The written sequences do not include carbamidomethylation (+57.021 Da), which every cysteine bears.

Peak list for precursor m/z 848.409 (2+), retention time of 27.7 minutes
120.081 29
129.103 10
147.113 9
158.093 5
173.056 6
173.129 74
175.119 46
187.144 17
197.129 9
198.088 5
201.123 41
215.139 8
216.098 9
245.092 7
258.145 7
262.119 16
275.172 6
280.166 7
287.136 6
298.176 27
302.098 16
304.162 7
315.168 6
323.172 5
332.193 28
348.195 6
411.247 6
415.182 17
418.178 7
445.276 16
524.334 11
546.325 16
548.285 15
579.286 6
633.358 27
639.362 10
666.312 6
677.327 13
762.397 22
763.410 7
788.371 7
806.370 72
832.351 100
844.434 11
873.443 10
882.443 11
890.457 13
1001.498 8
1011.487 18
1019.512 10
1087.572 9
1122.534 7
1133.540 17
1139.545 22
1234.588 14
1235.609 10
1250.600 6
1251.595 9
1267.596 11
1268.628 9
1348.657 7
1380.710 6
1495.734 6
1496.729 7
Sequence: TVFNTNEQESTLGQK
Conf.: 99%
Other possibilities: none
Mods: none; Calculated monoisotopic mass: 1694.8111 Da; Share of listed intensity explained: 53%; From protein: THO complex subunit 1 (THOC1, Q96FV9); Protein's organism: Homo sapiens; Neutral mass: 1694.803 Da; Residues the ladder does not order: T1-V2
Ion assignments: 120.081 imm F, 129.103 y1-H2O, 147.113 y1, 173.129 a2, 187.144 int. TL-CO, 197.129 int. TL-H2O, 198.088 int. NT-H2O, 201.123 b2, 215.139 int. TL, 216.098 int. NT, 258.145 y2-NH3, 262.119 int. FN, 275.172 y2, 315.168 y3-NH3, 332.193 y3, 348.195 b3, 445.276 y4, 546.325 y5, 633.358 y6, 666.312 y12-NH3 2+, 677.327 b6, 762.397 y7, 806.370 b7, 873.443 y8-NH3, 890.457 y8, 1001.498 y9-H2O, 1019.512 y9, 1133.540 y10, 1234.588 y11

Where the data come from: The sample analysed here came from Homo sapiens. Conditions of this sample: clinical group: histologically normal; time: adult; material: monocytes; extract: basic reversed-phase peptide fractionation; method: basic reversed-phase fractionation, LTQ Orbitrap Elite; fraction: 20. Fragmentation method: HCD.